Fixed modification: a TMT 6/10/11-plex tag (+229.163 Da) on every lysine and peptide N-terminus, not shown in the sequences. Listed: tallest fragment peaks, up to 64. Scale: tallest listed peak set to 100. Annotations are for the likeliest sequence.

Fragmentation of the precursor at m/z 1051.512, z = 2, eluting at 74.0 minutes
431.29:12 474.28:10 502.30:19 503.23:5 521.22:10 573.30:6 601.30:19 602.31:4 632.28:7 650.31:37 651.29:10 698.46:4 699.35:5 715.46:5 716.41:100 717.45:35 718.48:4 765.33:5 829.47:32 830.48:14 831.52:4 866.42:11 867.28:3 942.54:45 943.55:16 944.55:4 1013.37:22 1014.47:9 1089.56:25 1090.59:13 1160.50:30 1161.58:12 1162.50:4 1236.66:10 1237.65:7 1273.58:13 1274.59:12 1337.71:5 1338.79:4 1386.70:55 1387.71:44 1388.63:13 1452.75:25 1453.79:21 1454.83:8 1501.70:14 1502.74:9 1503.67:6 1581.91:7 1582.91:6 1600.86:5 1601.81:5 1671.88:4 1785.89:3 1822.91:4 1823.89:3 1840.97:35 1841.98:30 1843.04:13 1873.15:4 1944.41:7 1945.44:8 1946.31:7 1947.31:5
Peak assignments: 521.22 = y_5; 650.31 = y_6 +E; 765.33 = y_7 +D; 866.42 = y_8 +T; 1013.37 = y_9 +F; 1160.50 = y_10 +F; 1273.58 = y_11 +L; 1386.70 = y_12 +L; 1501.70 = y_13 +D; 1600.86 = y_14 +V; 1671.88 = y_15 +A; 1785.89 = y_16 +N; 431.29 = b_2 +SN; 502.30 = b_3 +A; 601.30 = b_4 +V; 716.41 = b_5 +D; 829.47 = b_6 +L; 942.54 = b_7 +L; 1089.56 = b_8 +F; 1236.66 = b_9 +F; 1337.71 = b_10 +T; 1452.75 = b_11 +D; 1581.91 = b_12 +E; 1840.97 = b_15 +SGD; 632.28 = y_6-H2O; 698.46 = b_5-H2O; 699.35 = b_5-NH3; 1822.91 = b_15-H2O; 474.28 = a_3; 573.30 = a_4; 602.31 = b_4 isotope; 651.29 = y_6 isotope; 717.45 = b_5 isotope; 830.48 = b_6 isotope; 867.28 = y_8 isotope; 943.55 = b_7 isotope; 1014.47 = y_9 isotope; 1090.59 = b_8 isotope; 1161.58 = y_10 isotope; 1237.65 = b_9 isotope; 1274.59 = y_11 isotope; 1338.79 = b_10 isotope; 1387.71 = y_12 isotope; 1453.79 = b_11 isotope; 1502.74 = y_13 isotope; 1582.91 = b_12 isotope; 1601.81 = y_14 isotope; 1841.98 = b_15 isotope
First choice: SNAVDLLFFTDESGDSR 99%
Elemental formula: C88[13C]4H141N22[15N]O33; Calculated mass: 2101.0167 Da; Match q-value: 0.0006; Source protein: Complement C1r subcomponent (C1R, P00736)

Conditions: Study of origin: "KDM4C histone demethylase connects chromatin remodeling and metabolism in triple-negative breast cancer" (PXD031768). Sample from Homo sapiens. Conditions of this sample: extract: KDM4C chromatin immunoprecipitation (RIME). Digest: trypsin. Acquisition: CID on LTQ Orbitrap Velos. MS2 resolution: low (0.5 m/z tolerance).